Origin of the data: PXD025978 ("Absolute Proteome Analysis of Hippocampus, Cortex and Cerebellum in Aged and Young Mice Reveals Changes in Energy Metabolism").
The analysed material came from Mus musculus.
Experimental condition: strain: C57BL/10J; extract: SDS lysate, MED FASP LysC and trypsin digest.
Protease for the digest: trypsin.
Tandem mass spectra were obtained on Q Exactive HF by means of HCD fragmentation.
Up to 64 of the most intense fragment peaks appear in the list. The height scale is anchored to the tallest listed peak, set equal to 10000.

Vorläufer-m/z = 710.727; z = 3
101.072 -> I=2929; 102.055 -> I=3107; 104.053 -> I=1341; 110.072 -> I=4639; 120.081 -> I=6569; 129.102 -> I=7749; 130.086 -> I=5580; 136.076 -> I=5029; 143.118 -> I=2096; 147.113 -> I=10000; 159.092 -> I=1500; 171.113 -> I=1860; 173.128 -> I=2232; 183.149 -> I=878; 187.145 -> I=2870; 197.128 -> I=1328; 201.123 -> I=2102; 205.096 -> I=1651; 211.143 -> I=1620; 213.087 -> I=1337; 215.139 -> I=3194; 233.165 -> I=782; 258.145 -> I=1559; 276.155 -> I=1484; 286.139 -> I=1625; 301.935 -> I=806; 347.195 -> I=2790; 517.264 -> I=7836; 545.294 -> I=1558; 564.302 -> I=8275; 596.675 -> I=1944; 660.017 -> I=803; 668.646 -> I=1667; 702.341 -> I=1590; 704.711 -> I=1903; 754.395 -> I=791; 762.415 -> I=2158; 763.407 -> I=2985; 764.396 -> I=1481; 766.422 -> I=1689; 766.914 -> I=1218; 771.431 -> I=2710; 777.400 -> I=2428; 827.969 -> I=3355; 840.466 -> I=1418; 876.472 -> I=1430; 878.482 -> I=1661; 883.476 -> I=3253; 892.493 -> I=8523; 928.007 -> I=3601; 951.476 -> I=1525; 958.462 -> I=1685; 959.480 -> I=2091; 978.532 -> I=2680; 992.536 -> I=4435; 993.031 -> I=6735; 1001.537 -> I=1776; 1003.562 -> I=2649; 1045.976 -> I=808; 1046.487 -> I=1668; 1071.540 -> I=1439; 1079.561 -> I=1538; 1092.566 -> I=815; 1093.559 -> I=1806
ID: INDRRIPFDLLSTLEAEK
Certainty: 0.90
Modified residues: none
Formula: C94H156N26O30
Backbone bonds with an ion: 8 of 17
Protein match: Rho GTPase-activating protein 5 (Arhgap5, P97393)
Precursor neutral mass: 2129.159 Da
Assignments: {"y1": 147.11, "b15^2+": 892.49, "b9^2+": 564.30, "y1-18": 129.10, "b17^2+ M+1": 993.03, "Imm-F": 120.08, "y1-17": 130.09, "b17^2+": 992.54, "b16^2+": 928.01, "b14^2+": 827.97, "TL internal": 215.14, "Imm-E": 102.06, "TL-28 internal": 187.15, "y3": 347.20, "b13^2+": 771.43, "y9": 1003.56, "y7": 777.40, "LS-28 internal": 173.13, "b13-18^2+": 762.42, "LS internal": 201.12, "y15^3+": 596.68, "IP internal": 211.14, "y2-18": 258.15, "y2": 276.16, "TL-18 internal": 197.13, "IP-28 internal": 183.15}